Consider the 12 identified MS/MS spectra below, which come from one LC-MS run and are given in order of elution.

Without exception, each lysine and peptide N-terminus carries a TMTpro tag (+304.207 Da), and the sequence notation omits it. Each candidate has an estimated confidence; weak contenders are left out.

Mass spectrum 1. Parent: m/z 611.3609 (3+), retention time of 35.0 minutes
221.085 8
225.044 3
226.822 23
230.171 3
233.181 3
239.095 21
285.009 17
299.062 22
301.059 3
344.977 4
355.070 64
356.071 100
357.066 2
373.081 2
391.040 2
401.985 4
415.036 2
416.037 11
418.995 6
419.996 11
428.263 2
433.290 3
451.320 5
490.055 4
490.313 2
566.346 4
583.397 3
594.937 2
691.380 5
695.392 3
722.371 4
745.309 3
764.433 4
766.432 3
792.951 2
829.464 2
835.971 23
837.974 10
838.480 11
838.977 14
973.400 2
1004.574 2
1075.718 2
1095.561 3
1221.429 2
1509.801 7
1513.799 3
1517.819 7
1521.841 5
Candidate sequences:
#1 KGANSAEDK [0.90]
Precursor error: -0.7 ppm
Backbone bonds with an ion: 7 of 8
Protein match: Uncharacterized protein (Bd1920, Q6MLT5)
Peaks accounted for: 451.320: y1, 566.346: y2, 695.392: y3, 766.432: y4, 1095.561: y8, 433.290: b3++, 490.313: b4++, 691.380: b8++

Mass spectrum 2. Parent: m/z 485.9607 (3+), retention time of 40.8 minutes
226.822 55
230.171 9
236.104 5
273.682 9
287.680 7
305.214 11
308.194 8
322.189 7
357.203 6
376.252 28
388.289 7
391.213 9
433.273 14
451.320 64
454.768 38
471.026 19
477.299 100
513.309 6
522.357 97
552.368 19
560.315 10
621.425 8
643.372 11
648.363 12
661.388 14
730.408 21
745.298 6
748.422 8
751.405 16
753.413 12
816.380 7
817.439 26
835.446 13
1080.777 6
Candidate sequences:
#1 ATPSSSVAK [0.99]
Precursor error: +0.9 ppm
Backbone bonds with an ion: 7 of 8
Protein match: Uncharacterized protein (Bd2805, Q6MJH2)
Peaks accounted for: 451.320: y1, 522.357: y2, 621.425: y3, 376.252: b1, 477.299: b2, 661.388: b4, 748.422: b5, 835.446: b6, 643.372: b4-H2O, 730.408: b5-H2O, 817.439: b6-H2O, 305.214: tag ion

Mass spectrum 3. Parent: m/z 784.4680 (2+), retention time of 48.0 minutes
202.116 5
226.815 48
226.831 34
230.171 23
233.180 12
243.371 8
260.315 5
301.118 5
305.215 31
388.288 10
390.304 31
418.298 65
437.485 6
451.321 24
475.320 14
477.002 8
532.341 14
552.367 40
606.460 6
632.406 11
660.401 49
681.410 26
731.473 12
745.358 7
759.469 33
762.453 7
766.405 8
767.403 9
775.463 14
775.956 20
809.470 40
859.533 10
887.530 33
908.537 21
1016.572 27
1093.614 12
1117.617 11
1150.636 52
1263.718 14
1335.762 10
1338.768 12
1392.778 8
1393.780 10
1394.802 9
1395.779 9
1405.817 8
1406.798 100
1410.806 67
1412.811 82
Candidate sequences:
#1 IGGQVQETK [0.99]
Precursor error: -0.8 ppm
Backbone bonds with an ion: 8 of 8
Protein match: Alkyl hydroperoxide reductase, subunit F (ahpF, Q6MK91)
Peaks accounted for: 451.321: y1, 552.367: y2, 681.410: y3, 809.470: y4, 908.537: y5, 1093.614: y7, 1150.636: y8, 418.298: b1, 475.320: b2, 532.341: b3, 660.401: b4, 759.469: b5, 887.530: b6, 1016.572: b7, 1117.617: b8, 390.304: a1, 632.406: a4, 731.473: a5, 859.533: a6, 775.463: p-H2O++, 775.956: p-NH3++, 305.215: tag ion

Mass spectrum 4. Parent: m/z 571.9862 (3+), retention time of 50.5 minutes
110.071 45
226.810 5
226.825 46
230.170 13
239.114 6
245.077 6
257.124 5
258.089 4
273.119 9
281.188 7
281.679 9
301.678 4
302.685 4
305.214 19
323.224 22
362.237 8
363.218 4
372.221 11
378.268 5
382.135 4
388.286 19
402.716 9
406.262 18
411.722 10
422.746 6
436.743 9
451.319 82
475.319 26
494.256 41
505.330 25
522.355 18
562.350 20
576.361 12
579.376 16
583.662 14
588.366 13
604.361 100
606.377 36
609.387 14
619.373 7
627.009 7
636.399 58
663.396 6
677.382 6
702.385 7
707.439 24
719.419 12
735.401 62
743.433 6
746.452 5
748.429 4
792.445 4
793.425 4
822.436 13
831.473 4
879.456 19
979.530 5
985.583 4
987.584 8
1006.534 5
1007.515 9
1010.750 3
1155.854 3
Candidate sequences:
#1 GLEMSGQAGQK [0.99]
Precursor error: -0.5 ppm
Backbone bonds with an ion: 10 of 10
Protein match: EcxA zinc-binding domain-containing protein (Bd3137, Q6MIL8)
Peaks accounted for: 451.319: y1, 579.376: y2, 636.399: y3, 707.439: y4, 362.237: b1, 475.319: b2, 604.361: b3, 735.401: b4, 822.436: b5, 879.456: b6, 1007.515: b7, 562.350: y2-NH3, 281.679: y2-NH3++, 619.373: y3-NH3, 576.361: a3, 257.124: int(GQA), 273.119: int(SGQ), 305.214: tag ion

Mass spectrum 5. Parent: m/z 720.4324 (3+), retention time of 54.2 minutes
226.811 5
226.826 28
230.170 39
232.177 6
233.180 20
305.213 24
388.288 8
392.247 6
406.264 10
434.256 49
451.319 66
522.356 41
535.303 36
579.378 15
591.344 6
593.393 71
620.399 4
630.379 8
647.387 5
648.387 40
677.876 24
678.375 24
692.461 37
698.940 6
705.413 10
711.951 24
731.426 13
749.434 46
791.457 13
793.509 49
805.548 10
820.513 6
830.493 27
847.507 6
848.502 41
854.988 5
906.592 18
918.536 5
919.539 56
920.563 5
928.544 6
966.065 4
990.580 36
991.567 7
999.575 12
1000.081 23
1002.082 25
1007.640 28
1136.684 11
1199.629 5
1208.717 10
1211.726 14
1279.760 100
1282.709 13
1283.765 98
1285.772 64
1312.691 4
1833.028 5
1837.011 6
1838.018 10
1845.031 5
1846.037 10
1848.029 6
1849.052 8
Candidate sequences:
#1 SAQSKEDLIQK [0.90]
Precursor error: -1.2 ppm
Backbone bonds with an ion: 8 of 10
Protein match: diguanylate cyclase (Bd3125, Q6MIM9)
Peaks accounted for: 451.319: y1, 579.378: y2, 692.461: y3, 805.548: y4, 920.563: y5, 392.247: b1, 591.344: b3, 678.375: b4, 677.876: b7++, 854.988: b10++, 305.213: tag ion
Looks chimeric with: ETITVAAK [z=2] - 522.356: y2, 535.303: b2, 593.393: y3, 648.387: b3, 749.434: b4, 793.509: y5, 848.502: b5, 906.592: y6, 919.539: b6, 990.580: b7, 1007.640: y7

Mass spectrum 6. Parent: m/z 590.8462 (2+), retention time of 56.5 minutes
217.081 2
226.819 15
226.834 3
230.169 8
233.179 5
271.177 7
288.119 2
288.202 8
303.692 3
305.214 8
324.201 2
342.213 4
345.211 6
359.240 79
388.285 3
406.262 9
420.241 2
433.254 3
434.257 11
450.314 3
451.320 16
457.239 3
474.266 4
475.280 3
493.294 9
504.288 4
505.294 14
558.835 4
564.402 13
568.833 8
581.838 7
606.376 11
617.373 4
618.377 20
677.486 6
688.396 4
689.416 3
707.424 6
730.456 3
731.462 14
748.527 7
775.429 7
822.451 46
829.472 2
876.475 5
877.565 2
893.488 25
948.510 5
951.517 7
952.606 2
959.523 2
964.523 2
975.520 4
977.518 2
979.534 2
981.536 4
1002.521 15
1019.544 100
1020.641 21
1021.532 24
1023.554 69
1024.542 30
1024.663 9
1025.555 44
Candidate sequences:
#1 TSLTDALR [0.99]
Precursor error: -0.5 ppm
Backbone bonds with an ion: 6 of 7
Protein match: DapD protein (dapD, Q6MM68)
Peaks accounted for: 288.202: y2, 359.240: y3, 474.266: y4, 688.396: y6, 775.429: y7, 406.262: b1, 493.294: b2, 606.376: b3, 707.424: b4, 822.451: b5, 893.488: b6, 271.177: y2-NH3, 342.213: y3-NH3, 457.239: y4-NH3, 475.280: b2-H2O, 689.416: b4-H2O, 581.838: p-H2O++, 288.119: int(TDA), 305.214: tag ion

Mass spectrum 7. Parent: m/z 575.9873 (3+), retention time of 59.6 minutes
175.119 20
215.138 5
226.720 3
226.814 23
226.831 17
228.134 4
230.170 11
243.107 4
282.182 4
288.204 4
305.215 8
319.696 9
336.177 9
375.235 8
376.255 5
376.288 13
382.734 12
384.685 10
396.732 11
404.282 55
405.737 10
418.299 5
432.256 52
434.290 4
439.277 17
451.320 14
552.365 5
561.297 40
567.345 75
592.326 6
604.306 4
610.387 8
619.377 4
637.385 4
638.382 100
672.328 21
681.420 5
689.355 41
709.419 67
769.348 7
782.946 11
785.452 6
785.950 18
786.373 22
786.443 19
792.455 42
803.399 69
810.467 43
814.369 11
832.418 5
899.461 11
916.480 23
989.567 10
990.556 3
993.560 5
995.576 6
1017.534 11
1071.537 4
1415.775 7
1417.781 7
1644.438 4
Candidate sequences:
#1 VYAATLNQEGSLR [0.99]
Precursor error: +1.1 ppm
Backbone bonds with an ion: 12 of 12
Protein match: Copper-transporting ATPase copA (copA, Q6ML02)
Peaks accounted for: 175.119: y1, 288.204: y2, 375.235: y3, 432.256: y4, 561.297: y5, 689.355: y6, 803.399: y7, 916.480: y8, 1017.534: y9, 404.282: b1, 567.345: b2, 638.382: b3, 709.419: b4, 810.467: b5, 672.328: y6-NH3, 336.177: y6-H2O++, 786.373: y7-NH3, 899.461: y8-NH3, 1071.537: y10-NH3, 792.455: b5-H2O, 376.288: a1, 610.387: a3, 681.420: a4, 215.138: int(TL), 228.134: int(LN), 243.107: int(NQ), 305.215: tag ion

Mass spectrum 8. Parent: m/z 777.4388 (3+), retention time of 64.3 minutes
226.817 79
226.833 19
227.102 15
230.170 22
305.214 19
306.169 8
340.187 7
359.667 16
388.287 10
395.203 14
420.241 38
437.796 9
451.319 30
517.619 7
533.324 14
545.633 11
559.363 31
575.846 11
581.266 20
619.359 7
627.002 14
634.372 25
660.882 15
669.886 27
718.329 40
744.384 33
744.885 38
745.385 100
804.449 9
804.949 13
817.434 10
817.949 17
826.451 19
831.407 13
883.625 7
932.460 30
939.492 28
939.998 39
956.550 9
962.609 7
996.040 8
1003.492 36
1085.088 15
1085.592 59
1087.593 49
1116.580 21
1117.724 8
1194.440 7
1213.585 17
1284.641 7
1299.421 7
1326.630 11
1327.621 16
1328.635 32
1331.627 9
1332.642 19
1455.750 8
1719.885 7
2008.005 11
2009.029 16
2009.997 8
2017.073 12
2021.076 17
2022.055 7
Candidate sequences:
#1 DLTFTSEDAYKK [0.90]
Precursor error: -1.8 ppm
Backbone bonds with an ion: 6 of 11
Protein match: histidine kinase (Bd1335, Q6MNC4)
Peaks accounted for: 451.319: y1, 883.625: y2, 1117.724: y4, 559.363: y4++, 420.241: b1, 533.324: b2, 634.372: b3, 1213.585: b8, 305.214: tag ion

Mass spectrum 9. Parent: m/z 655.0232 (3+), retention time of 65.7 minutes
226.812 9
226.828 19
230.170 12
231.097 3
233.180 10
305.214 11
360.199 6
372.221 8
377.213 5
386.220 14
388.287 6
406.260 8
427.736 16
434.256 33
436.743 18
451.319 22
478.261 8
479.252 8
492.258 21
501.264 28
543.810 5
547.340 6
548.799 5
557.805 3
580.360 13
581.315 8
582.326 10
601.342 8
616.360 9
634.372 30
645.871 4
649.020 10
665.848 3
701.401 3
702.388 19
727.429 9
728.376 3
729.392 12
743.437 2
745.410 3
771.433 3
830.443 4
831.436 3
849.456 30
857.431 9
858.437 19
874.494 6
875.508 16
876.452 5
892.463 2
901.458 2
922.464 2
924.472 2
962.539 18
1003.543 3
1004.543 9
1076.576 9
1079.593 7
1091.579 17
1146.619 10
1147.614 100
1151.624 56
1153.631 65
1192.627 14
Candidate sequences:
#1 ELSHTEIFTQIANR [0.99]
Precursor error: -0.9 ppm
Backbone bonds with an ion: 10 of 13
Protein match: Predicted hydrolase of the HAD superfamily (Bd3427, Q6MHV7)
Peaks accounted for: 360.199: y3, 601.342: y5, 702.388: y6, 849.456: y7, 962.539: y8, 1091.579: y9, 1192.627: y10, 434.256: b1, 547.340: b2, 634.372: b3, 771.433: b4, 386.220: b4++, 436.743: b5++, 501.264: b6++, 557.805: b7++, 616.360: b3-H2O, 377.213: b4-H2O++, 427.736: b5-H2O++, 492.258: b6-H2O++, 548.799: b7-H2O++, 406.260: a1, 743.437: a4, 649.020: p-H2O+++, 305.214: tag ion

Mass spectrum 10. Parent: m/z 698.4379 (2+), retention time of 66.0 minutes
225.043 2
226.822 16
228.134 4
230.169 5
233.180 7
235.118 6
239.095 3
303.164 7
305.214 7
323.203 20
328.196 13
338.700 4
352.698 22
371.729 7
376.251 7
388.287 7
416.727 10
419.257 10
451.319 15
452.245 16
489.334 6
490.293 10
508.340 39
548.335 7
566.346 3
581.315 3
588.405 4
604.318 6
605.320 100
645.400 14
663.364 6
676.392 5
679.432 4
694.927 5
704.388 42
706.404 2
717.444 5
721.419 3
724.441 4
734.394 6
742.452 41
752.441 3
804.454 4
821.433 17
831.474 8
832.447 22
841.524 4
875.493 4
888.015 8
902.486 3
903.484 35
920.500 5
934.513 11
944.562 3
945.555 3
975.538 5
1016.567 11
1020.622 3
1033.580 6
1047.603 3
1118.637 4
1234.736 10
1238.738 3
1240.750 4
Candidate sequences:
#1 ALVEIDK [0.90]
Precursor error: -1.3 ppm
Backbone bonds with an ion: 6 of 6
Protein match: Uncharacterized protein (Bd3018, Q6MIX7)
Peaks accounted for: 451.319: y1, 566.346: y2, 679.432: y3, 1020.622: y6, 376.251: b1, 489.334: b2, 588.405: b3, 717.444: b4, 945.555: b6, 548.335: y2-H2O, 305.214: tag ion
Looks chimeric with: NADVQAIISADKDVPHGK [z=4] - 490.293: b2, 508.340: y2, 605.320: b3, 645.400: y3, 704.388: b4, 742.452: y4, 832.447: b5, 841.524: y5, 903.484: b6, 1016.567: b7

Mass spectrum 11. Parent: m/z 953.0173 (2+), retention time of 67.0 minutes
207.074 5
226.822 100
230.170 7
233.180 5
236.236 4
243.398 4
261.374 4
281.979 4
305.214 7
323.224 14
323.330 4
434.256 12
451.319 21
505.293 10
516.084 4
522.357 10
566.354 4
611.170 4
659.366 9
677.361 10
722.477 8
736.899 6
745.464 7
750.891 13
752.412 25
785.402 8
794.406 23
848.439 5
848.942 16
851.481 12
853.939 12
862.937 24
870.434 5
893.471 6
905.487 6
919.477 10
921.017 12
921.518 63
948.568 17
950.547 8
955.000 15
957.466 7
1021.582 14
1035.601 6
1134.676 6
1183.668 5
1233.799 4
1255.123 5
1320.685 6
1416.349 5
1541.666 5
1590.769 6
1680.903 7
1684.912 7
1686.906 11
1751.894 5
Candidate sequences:
#1 EAM[Oxidation]AFSPESLAK [0.90]
Precursor error: -0.5 ppm
Backbone bonds with an ion: 7 of 11
Protein match: Restriction endonuclease type I HsdR N-terminal domain-containing protein (Bd2673, Q6MJU5)
Peaks accounted for: 451.319: y1, 522.357: y2, 722.477: y4, 948.568: y6, 1035.601: y7, 434.256: b1, 505.293: b2, 870.434: b5, 957.466: b6, 659.366: b4-CH4SO, 893.471: b6-CH4SO, 921.017: p-CH4SO++, 305.214: tag ion

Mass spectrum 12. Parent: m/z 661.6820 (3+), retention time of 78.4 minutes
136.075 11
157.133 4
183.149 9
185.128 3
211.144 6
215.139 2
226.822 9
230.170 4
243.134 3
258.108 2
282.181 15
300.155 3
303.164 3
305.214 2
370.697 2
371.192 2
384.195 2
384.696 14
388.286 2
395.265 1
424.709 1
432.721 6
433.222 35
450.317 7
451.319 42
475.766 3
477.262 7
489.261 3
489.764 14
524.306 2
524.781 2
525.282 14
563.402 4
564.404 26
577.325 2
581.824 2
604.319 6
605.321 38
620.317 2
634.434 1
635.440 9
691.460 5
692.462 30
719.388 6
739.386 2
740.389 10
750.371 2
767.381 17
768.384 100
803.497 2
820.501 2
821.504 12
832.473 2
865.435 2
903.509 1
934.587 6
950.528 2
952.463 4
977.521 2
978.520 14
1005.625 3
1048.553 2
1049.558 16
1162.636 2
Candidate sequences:
#1 EVGELAQGGAFGSIMGR [0.90]
Precursor error: +1.3 ppm
Backbone bonds with an ion: 6 of 16
Protein match: fructose-bisphosphate aldolase (fba, Q6MKP8)
Peaks accounted for: 620.317: y6, 767.381: y7, 384.195: y7++, 952.463: y10, 719.388: b4, 832.473: b5, 903.509: b6, 305.214: tag ion
Looks chimeric with: GDQYPIALEGALK [z=3] - 451.319: y1, 477.262: b2, 564.404: y2, 605.321: b3, 635.440: y3, 692.462: y4, 768.384: b4, 821.504: y5, 865.435: b5, 934.587: y6, 978.520: b6, 1005.625: y7, 1049.558: b7, 1162.636: b8

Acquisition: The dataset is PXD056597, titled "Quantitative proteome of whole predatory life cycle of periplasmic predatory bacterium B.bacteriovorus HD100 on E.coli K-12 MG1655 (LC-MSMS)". The material is from Bdellovibrio bacteriovorus HD100. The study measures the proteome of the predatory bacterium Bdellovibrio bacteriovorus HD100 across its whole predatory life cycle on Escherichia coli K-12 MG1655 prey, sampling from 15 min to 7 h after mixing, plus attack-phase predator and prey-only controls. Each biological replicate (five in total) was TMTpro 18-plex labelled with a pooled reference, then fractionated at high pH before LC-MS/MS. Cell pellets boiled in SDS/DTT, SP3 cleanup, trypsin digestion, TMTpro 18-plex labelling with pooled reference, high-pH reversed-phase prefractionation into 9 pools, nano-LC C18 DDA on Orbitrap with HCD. Conditions of this sample: strain: HD100 and K-12 MG1655; material: cell pellet; genotype: wild type; medium: Ca/HEPES buffer. The enzyme used for digestion was trypsin. Measured on Orbitrap Fusion Lumos.